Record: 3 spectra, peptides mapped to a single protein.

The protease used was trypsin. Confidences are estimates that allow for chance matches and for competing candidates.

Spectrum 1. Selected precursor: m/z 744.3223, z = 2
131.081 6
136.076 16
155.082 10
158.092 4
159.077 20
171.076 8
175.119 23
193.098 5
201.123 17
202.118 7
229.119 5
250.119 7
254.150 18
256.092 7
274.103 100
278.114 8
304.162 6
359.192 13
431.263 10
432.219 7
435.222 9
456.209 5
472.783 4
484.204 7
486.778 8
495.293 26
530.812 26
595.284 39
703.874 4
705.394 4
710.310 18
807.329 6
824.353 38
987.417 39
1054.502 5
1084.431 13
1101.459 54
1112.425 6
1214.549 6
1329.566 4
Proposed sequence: TGDINYNDYQER
Reliability: 0.99
Annotation:
175.119	y_1
304.162	y_2
432.219	y_3
595.284	y_4
710.310	y_5
824.353	y_6
987.417	y_7
1101.459	y_8
1214.549	y_9
1329.566	y_10
159.077	b_2
274.103	b_3
158.092	y_1-NH3
807.329	y_6-NH3
1084.431	y_8-NH3
256.092	b_3-H2O
484.204	b_5-NH3
131.081	a_2
201.123	internal DI-CO
229.119	internal DI
250.119	internal NY-CO
278.114	internal NY
136.076	immonium Y

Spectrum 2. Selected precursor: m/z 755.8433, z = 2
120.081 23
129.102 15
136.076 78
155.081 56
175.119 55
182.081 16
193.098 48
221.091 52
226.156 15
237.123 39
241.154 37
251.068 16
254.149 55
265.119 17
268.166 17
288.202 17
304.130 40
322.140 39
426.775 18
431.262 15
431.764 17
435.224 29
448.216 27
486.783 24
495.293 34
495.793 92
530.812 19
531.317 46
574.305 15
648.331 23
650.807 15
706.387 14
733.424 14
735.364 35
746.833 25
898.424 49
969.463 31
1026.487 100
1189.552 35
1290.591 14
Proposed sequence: GYTYGAYSSIGTDR
Reliability: 0.99
Annotation:
175.119	y_1
448.216	y_4
648.331	y_6
735.364	y_7
898.424	y_8
969.463	y_9
1026.487	y_10
1189.552	y_11
1290.591	y_12
221.091	b_2
322.140	b_3
304.130	b_3-H2O
193.098	a_2
746.833	parent-H2O 2+
237.123	internal YT-CO
265.119	internal YT
136.076	immonium Y

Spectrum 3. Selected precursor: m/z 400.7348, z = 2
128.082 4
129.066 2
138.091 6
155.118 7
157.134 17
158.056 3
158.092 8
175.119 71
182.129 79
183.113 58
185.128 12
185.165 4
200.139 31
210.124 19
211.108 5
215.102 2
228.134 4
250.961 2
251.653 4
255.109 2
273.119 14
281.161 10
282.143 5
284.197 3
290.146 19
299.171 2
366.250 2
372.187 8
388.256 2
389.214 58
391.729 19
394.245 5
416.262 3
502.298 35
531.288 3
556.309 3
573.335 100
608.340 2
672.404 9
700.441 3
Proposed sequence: QVALVDR
Reliability: 0.99
Annotation:
175.119	y_1
290.146	y_2
389.214	y_3
502.298	y_4
251.653	y_4 2+
573.335	y_5
672.404	y_6
228.134	b_2
299.171	b_3
158.092	y_1-NH3
273.119	y_2-NH3
372.187	y_3-NH3
556.309	y_5-NH3
210.124	b_2-H2O
211.108	b_2-NH3
281.161	b_3-H2O
282.143	b_3-NH3
394.245	b_4-H2O
608.340	b_6-H2O
200.139	a_2
391.729	parent-H2O 2+
157.134	internal AL-CO
185.128	internal AL
215.102	internal VD
284.197	internal VAL

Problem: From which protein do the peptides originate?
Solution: Zn-dependent peptidase (GCM10007049_28900, A0A918UUJ1, Echinicola pacifica).

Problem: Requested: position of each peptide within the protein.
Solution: QVALVDR (243-249), GYTYGAYSSIGTDR (299-312), TGDINYNDYQER (614-625).

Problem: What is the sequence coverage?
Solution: They cover 33 of 664 residues (5%).